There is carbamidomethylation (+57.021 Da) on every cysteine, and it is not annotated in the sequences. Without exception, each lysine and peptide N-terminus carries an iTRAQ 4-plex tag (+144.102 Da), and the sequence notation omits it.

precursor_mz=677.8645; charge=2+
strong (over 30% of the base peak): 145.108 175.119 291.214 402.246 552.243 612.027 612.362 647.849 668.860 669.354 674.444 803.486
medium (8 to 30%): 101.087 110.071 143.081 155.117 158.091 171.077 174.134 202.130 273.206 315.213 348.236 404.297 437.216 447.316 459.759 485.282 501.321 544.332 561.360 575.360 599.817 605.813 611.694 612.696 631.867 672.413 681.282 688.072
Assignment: YEDEINKR
Confidence: 99%
Chemical formula: C53[13C]6H95N15[15N]2O19 | Calculated monoisotopic mass: 1353.7132 Da | Mass error: +0.9 ppm | Intensity explained: 49% | Order taken from the database: Y1-E2
Fragment annotation:
mz,ion
552.243,b3
803.486,y5
669.354,precursor-NH3^2+
402.246,y5^2+
674.444,y4
175.119,y1
668.860,precursor-H2O^2+
145.108,cleaved tag
681.282,b4
561.360,y3
447.316,y2
437.216,b2
459.759,y6^2+
544.332,y3-NH3
158.091,y1-NH3

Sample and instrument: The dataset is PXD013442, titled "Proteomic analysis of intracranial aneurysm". The sample was obtained from Homo sapiens. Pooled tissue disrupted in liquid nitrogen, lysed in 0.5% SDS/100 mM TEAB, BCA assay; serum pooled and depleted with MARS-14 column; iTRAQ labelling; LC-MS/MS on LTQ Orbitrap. Sample details: material: brain vessel tissue; groups in itraq mix: control and three intracranial aneurysm subgroups (pooled). The protein sample was treated with trypsin for digestion. Precursors were fragmented using HCD; instrument: LTQ Orbitrap.